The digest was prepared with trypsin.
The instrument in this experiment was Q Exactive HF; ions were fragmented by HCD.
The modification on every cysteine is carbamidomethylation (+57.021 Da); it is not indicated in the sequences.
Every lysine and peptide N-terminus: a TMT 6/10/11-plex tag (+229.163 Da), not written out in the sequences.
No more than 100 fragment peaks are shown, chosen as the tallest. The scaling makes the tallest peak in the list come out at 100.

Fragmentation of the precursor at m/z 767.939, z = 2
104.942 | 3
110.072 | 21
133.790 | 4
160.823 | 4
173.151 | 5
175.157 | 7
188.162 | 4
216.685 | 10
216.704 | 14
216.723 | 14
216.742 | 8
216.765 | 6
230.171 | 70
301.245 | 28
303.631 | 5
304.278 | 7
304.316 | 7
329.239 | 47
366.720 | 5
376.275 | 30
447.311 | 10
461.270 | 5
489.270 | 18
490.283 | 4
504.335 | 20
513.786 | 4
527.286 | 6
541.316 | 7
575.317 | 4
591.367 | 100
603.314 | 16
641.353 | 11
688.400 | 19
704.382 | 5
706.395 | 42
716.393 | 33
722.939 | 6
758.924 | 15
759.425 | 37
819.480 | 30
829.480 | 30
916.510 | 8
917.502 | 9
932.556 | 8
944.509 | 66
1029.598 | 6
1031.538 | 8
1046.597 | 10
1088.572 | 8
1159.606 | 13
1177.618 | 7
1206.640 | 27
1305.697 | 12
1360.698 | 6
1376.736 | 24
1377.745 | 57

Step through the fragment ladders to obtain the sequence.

Neutral precursor mass: 1533.863 Da, from m/z 767.939 at charge 2+.

y series, reading in from the C-terminus, initial value water plus a proton (19.018):
y1 376.275: +357.257 = K(+229.16)
y2 447.311: +71.036 = A
y3 504.335: +57.024 = G
y4 591.367: +87.032 = S
y5 706.395: +115.028 = D
y6 819.480: +113.085 = L/I
y7 932.556: +113.076 = L/I
y8 1046.597: +114.041 = N
y9 1206.640: +160.043 = C(+57.02)
From the last y ion up to MH+: 328.23 = V with the terminal +229.16

In the b series, reading runs from the N-terminus and begins at a proton (1.007):
b1 329.239: +328.232 = V with the terminal +229.16
b2 489.270: +160.031 = C(+57.02)
b3 603.314: +114.044 = N
b4 716.393: +113.079 = L/I
b5 829.480: +113.087 = L/I
b6 944.509: +115.029 = D
b7 1031.538: +87.029 = S
b8 1088.572: +57.034 = G
b9 1159.606: +71.034 = A
From the final b ion to the whole peptide (MH+ minus water): 357.25 = K(+229.16)

The peptide that matches is VCNLIDSGAK, with a calculated mass of 1533.859 Da. Note that the steps do not separate L from I.

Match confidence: 0.99
Peak labels: y4 (591.367), intact tag (230.171), b6 (944.509), b1 (329.239), y5 (706.395), precursor-NH3²⁺ (759.425), b4 (716.393), y1 (376.275), y6 (819.480), b5 (829.480), a1 (301.245), y9 (1206.640), y3 (504.335), a4 (688.400), b2 (489.270), b3 (603.314), precursor-H2O²⁺ (758.924), b9 (1159.606), y8 (1046.597), y2 (447.311), y7 (932.556), b7 (1031.538), b8 (1088.572), a6 (916.510), a2 (461.270), a3 (575.317)